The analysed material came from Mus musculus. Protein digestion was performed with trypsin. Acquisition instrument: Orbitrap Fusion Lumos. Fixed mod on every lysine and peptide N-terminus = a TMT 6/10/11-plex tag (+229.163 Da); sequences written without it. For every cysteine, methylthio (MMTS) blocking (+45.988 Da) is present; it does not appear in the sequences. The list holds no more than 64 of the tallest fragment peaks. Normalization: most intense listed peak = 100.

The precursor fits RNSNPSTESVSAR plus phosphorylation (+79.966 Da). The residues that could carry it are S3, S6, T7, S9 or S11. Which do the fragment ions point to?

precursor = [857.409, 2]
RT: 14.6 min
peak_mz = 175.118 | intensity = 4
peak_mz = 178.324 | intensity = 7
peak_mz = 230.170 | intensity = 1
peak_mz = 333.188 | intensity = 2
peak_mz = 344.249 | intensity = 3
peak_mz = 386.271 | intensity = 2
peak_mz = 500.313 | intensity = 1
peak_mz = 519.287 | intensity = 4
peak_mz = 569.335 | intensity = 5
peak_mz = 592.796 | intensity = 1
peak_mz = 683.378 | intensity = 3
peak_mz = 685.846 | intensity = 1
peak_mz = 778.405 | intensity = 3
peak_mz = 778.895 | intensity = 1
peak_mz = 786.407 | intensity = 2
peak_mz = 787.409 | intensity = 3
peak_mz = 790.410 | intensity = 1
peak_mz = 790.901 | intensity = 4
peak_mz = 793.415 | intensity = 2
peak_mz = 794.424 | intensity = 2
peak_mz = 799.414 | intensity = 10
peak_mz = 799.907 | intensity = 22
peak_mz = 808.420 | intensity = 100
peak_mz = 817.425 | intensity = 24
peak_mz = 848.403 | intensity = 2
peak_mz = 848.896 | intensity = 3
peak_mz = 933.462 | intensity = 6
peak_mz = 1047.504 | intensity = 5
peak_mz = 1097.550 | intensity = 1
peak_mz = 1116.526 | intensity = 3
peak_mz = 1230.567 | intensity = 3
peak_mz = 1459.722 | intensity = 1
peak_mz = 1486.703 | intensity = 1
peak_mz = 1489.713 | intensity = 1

The site that agrees with y9+ at 933.462 and y10+ at 1047.504 is S3 and not S6. Evidence: y9+ at 933.462 and y10+ at 1047.504. Fits S3. Does not fit T7. Supporting ion data: y5+ at 519.287, y9+ at 933.462 and y10+ at 1047.504. Fit: S3, not S9. The modification resides on S3; written in full, RNS(ph)NPSTESVSAR.

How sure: almost certain
What each peak is: 175.118 is y1+, 230.170 is intact tag, 333.188 is y3+, 386.271 is b1+, 500.313 is b2+, 519.287 is y5+, 569.335 is b3-H3PO4+, 592.796 is b9-H3PO4++, 683.378 is b4-H3PO4+, 685.846 is b11-H3PO4++, 808.420 is parent-H3PO4++, 848.403 is parent-H2O++, 848.896 is parent-NH3++, 933.462 is y9+, 1047.504 is y10+, 1097.550 is b8-H3PO4+, 1116.526 is y11-H3PO4+, 1230.567 is y12-H3PO4+